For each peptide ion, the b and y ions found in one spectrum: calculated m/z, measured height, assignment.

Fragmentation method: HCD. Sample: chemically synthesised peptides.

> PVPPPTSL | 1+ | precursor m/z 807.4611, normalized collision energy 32
BEGIN PEAKS
197.1284 ... 4.0% = b2
391.2340 ... 1.0% = b4
417.2344 ... 9.0% = y4
514.2871 ... 42.0% = y5
611.3399 ... 100.0% = y6
END PEAKS

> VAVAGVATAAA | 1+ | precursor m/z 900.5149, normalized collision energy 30
BEGIN PEAKS
171.1128 ... 9.0% = b2
270.1812 ... 14.0% = b3
341.2183 ... 15.0% = b4
398.2398 ... 100.0% = b5
404.2140 ... 2.0% = y5
497.3082 ... 34.0% = b6
503.2824 ... 1.0% = y6
568.3453 ... 32.0% = b7
669.3930 ... 2.0% = b8
740.4301 ... 2.0% = b9
END PEAKS

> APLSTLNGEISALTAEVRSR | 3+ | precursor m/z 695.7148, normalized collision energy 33
BEGIN PEAKS
169.0972 ... 29.0% = b2
175.1190 ... 6.0% = y1
259.1639 ... 1.0% = y4(2+)
262.1510 ... 1.0% = y2
282.1812 ... 9.0% = b3
369.2133 ... 3.0% = b4
470.2609 ... 1.0% = b5
501.7882 ... 1.0% = y9(2+)
517.3205 ... 4.0% = y4
545.3042 ... 6.0% = y10(2+)
601.8462 ... 9.0% = y11(2+)
646.3631 ... 2.0% = y5
666.3675 ... 11.0% = y12(2+)
694.8782 ... 27.0% = y13(2+)
717.4002 ... 1.0% = y6
751.8997 ... 48.0% = y14(2+)
808.4418 ... 36.0% = y15(2+)
818.4479 ... 4.0% = y7
858.9656 ... 35.0% = y16(2+)
902.4816 ... 100.0% = y17(2+)
931.5320 ... 3.0% = y8
959.0236 ... 54.0% = y18(2+)
1007.5500 ... 3.0% = y19(2+)
1089.6011 ... 1.0% = y10
END PEAKS

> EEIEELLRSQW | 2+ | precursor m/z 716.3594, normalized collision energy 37
BEGIN PEAKS
205.0972 ... 12.0% = y1
259.0925 ... 100.0% = b2
333.1557 ... 5.0% = y2
372.1765 ... 28.0% = b3
420.1878 ... 2.0% = y3
501.2191 ... 6.0% = b4
576.2889 ... 41.0% = y4
630.2617 ... 5.0% = b5
689.3729 ... 56.0% = y5
743.3458 ... 1.0% = b6
802.4570 ... 51.0% = y6
931.4996 ... 69.0% = y7
1012.5309 ... 9.0% = b8
1060.5422 ... 87.0% = y8
1099.5630 ... 3.0% = b9
1173.6262 ... 31.0% = y9
1227.6216 ... 4.0% = b10
1302.6688 ... 2.0% = y10
END PEAKS